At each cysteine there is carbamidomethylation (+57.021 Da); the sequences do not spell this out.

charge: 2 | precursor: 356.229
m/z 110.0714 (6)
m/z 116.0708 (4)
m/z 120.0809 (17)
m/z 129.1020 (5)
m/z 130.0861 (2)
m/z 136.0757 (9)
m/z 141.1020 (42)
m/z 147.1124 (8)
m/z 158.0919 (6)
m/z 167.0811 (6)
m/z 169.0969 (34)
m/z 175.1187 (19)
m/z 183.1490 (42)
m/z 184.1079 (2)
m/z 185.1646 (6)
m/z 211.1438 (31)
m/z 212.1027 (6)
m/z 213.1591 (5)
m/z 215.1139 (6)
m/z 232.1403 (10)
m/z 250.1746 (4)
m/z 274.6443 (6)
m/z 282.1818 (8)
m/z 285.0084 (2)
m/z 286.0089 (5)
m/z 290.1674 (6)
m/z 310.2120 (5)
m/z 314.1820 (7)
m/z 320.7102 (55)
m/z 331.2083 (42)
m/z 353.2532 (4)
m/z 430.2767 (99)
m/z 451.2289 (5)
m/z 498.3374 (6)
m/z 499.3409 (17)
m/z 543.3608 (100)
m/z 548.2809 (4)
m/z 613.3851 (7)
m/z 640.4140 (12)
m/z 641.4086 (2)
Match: APLVVGR (0.99)
Modifications: none
Chemical formula: C32H58N10O8
Calculated mass: 710.4439 Da
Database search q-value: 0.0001
From protein: Glycosaminoglycan xylosylkinase (FAM20B, O75063)
Protein positions: 162-168
Organism: Homo sapiens
Neutral mass: 710.443 Da
Order not fixed by the main ion series: none
Peak annotations:
m/z 110.0714 (6) = ?
m/z 116.0708 (4) = ?
m/z 120.0809 (17) = ?
m/z 129.1020 (5) = ?
m/z 130.0861 (2) = ?
m/z 136.0757 (9) = ?
m/z 141.1020 (42) = a2+
m/z 147.1124 (8) = ?
m/z 158.0919 (6) = y1-NH3+
m/z 167.0811 (6) = ?
m/z 169.0969 (34) = b2+
m/z 175.1187 (19) = y1+
m/z 183.1490 (42) = internal-PL-CO
m/z 184.1079 (2) = ?
m/z 185.1646 (6) = internal-LV-CO
m/z 211.1438 (31) = internal-PL
m/z 212.1027 (6) = ?
m/z 213.1591 (5) = internal-LV
m/z 215.1139 (6) = y2-NH3+
m/z 232.1403 (10) = y2+
m/z 250.1746 (4) = ?
m/z 274.6443 (6) = ?
m/z 282.1818 (8) = b3+
m/z 285.0084 (2) = ?
m/z 286.0089 (5) = ?
m/z 290.1674 (6) = ?
m/z 310.2120 (5) = internal-PLV
m/z 314.1820 (7) = y3-NH3+
m/z 320.7102 (55) = y6++
m/z 331.2083 (42) = y3+
m/z 353.2532 (4) = ?
m/z 430.2767 (99) = y4+
m/z 451.2289 (5) = ?
m/z 498.3374 (6) = ?
m/z 499.3409 (17) = ?
m/z 543.3608 (100) = y5+
m/z 548.2809 (4) = ?
m/z 613.3851 (7) = ?
m/z 640.4140 (12) = y6+
m/z 641.4086 (2) = ?

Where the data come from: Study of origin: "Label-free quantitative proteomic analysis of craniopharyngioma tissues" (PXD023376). The sample derives from Homo sapiens. Label-free proteomic comparison of the two craniopharyngioma subtypes, adamantinomatous (ACP) and papillary (PCP), using frozen tumor tissue. Six ACP and six PCP tumors were each analysed by single-run LC-MS/MS to find subtype-associated protein changes. The sample: material: tumor tissue; clinical group: adamantinomatous craniopharyngioma. Protein digestion was performed with trypsin. Instrument: Q Exactive Plus, HCD.